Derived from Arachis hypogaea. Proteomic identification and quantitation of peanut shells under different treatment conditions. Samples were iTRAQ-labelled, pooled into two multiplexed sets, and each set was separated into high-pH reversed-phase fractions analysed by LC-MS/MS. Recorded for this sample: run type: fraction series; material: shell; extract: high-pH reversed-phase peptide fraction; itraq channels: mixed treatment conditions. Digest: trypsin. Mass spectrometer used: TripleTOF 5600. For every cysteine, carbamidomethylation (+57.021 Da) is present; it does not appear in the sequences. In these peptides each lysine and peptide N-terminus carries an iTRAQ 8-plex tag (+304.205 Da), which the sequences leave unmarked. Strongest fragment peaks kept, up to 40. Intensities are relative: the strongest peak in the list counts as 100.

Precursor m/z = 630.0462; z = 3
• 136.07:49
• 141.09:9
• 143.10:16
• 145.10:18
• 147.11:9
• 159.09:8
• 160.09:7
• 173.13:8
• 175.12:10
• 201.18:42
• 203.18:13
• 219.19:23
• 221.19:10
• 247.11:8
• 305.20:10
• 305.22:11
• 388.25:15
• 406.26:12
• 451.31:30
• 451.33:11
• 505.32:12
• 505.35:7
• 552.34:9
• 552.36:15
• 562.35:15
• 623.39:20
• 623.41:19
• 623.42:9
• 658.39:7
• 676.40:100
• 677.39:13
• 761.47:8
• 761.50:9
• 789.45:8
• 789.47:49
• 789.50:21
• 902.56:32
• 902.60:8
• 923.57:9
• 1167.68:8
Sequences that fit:
- TVGNLLYTVATK 99%
Formula: C72[13C]14H146N20[15N]2O24
Theoretical neutral mass: 1887.1291 Da
Precursor error: -6.5 ppm
Bond coverage: 9 of 11
Residues whose order the peaks leave open: Y7-V9
What each peak is: y1+ 451.31, y2+ 552.36, y3+ 623.41, b1+ 406.26, b2+ 505.32, b3+ 562.35, b4+ 676.40, b5+ 789.47, b6+ 902.56, b4-H2O+ 658.39, imm. Y 136.07